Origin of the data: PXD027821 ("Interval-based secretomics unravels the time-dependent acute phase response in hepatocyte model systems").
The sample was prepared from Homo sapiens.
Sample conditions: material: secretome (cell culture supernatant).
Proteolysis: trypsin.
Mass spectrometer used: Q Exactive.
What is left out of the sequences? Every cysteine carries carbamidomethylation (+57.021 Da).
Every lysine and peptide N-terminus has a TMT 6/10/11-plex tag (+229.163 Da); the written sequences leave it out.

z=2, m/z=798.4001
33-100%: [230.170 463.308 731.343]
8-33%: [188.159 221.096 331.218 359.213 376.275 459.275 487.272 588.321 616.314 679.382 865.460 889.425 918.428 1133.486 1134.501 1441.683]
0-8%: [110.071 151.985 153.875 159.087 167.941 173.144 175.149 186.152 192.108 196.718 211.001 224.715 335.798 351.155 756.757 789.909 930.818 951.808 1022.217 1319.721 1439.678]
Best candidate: EQEDWTDSK
How sure: very strong
Formula: C63[13C]8H108N14[15N]2O25
Precursor error: -1.5 ppm
Intensity explained: 63%
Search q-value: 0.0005
Species: Homo sapiens
Order taken from the database: T6-D7
Ion assignments: tag ion 230.170, a1 331.218, b1 359.213, y1 376.275, a2 459.275, y2 463.308, b2 487.272, a3 588.321, b3 616.314, y4 679.382, b4 731.343, y5 865.460, b7 1133.486